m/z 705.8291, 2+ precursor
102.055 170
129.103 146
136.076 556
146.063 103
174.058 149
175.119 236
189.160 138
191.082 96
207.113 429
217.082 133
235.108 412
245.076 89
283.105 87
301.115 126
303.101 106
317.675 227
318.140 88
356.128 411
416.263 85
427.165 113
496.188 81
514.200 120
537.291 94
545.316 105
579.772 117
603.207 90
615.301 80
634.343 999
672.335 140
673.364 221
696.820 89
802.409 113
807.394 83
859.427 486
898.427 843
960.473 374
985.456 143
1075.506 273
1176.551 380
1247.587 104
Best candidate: YATDTGEQEQLR (confident, 99%)
Elemental formula: C58H91N17O24 | Precursor mass error: +1.0 ppm | Bond coverage: 9 of 11 | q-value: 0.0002 | Source protein: NADPH--cytochrome P450 reductase (POR, A0A8V1AN06) | Protein positions: 443-454 | Observed mass: 1409.644 Da | Order not shown by the fragments: Q8-E9, Q10-L11
Identified fragments:
102.055 170 imm(E)
129.103 146 none
136.076 556 imm(Y)
146.063 103 none
174.058 149 none
175.119 236 y1
189.160 138 none
191.082 96 none
207.113 429 a2
217.082 133 int TD
235.108 412 b2
245.076 89 none
283.105 87 none
301.115 126 none
303.101 106 none
317.675 227 none
318.140 88 none
356.128 411 none
416.263 85 y3
427.165 113 none
496.188 81 none
514.200 120 none
537.291 94 none
545.316 105 none
579.772 117 y10-H2O++
603.207 90 none
615.301 80 none
634.343 999 none
672.335 140 none
673.364 221 y5
696.820 89 p-H2O++
802.409 113 y6
807.394 83 none
859.427 486 y7
898.427 843 none
960.473 374 y8
985.456 143 none
1075.506 273 y9
1176.551 380 y10
1247.587 104 y11

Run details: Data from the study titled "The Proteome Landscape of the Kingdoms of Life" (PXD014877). The sample: organism: Gallus gallus; fraction: high-pH fraction 7. The digesting enzyme was trypsin. Instrument used: Q Exactive. Fragmentation used: HCD.